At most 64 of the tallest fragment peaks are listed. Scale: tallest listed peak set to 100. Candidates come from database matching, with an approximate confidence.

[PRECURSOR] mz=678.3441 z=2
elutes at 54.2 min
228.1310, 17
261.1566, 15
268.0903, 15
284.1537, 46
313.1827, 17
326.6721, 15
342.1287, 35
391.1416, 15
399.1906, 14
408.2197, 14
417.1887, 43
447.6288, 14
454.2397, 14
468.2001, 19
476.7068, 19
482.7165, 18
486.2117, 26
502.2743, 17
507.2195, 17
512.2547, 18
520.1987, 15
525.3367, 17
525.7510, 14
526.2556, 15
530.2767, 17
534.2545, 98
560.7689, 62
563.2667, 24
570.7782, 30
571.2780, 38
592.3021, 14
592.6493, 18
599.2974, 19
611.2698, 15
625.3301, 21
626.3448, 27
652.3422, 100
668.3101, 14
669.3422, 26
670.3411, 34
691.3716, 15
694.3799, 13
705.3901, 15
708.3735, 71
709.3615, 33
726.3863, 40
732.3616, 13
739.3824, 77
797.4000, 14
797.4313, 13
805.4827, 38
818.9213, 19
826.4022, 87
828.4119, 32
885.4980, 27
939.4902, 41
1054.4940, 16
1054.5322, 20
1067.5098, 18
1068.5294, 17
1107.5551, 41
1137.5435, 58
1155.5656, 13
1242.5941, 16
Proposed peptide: LSTDLSSPFFNK
Match probability: 0.99
PTMs: none | Formula: C62H94N14O20 | Error: -2.4 ppm | Matched intensity: 29% | Bonds covered: 9 of 11 | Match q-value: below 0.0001
Annotated peaks: {"261.16": "y2", "399.19": "b4-H2O", "408.22": "y3", "530.28": "b5", "599.30": "b6-H2O", "652.34": "y5", "669.34": "p-H2O²⁺", "739.38": "y6", "826.40": "y7", "939.49": "y8", "1054.53": "y9", "1137.54": "y10-H2O", "1155.57": "y10", "1242.59": "y11"}

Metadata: The protease used was trypsin.